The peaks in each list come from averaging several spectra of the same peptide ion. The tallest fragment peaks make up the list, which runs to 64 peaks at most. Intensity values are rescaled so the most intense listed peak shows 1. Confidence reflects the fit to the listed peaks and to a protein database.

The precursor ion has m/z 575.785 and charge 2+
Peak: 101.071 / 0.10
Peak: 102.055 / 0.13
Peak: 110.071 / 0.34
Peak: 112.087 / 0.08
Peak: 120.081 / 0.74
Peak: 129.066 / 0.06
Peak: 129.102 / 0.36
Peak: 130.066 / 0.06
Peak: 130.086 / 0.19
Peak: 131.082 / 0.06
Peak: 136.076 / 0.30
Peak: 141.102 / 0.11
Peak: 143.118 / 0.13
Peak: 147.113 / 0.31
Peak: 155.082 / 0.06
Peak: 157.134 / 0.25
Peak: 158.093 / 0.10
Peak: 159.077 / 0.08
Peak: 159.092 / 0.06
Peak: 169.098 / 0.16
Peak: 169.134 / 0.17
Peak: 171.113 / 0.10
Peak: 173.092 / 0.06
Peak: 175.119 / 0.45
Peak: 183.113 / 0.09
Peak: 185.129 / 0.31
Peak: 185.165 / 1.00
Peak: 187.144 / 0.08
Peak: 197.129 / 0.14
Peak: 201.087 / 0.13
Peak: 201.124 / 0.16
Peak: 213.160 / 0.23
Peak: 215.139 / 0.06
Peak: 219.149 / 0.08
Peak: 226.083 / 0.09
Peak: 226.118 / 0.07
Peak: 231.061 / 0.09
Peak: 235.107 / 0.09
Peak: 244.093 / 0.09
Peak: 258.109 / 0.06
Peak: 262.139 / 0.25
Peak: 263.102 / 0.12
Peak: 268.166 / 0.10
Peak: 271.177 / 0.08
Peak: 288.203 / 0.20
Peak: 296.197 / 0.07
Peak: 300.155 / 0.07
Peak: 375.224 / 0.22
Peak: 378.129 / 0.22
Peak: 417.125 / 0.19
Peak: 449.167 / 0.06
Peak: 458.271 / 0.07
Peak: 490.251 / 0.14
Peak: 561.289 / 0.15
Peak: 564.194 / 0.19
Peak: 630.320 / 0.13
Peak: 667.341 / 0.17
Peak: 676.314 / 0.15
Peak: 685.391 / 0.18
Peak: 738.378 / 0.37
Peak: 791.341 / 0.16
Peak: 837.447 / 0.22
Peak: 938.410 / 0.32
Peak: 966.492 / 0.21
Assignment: IVFDDADLDK (near certain, 99%)
Calculated mass: 1149.5554 Da
Intensity explained: 42%
Cleavages seen: 8 of 9
Protein: Succinate-semialdehyde dehydrogenase [NADP(+)] GabD (gabD, P25526)
Location: 263-272
Fragment matches: 120.081 (immonium F); 129.102 (y1-H2O); 130.086 (y1-NH3); 147.113 (y1); 185.165 (a2); 213.160 (b2); 262.139 (y2); 300.155 (int. ADL); 375.224 (y3); 378.129 (int. FDD); 417.125 (int. DDAD); 449.167 (int. FDDA); 490.251 (y4); 561.289 (y5); 676.314 (y6); 791.341 (y7); 938.410 (y8)

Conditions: The analysed material came from Escherichia coli. Fragment ions were generated by HCD.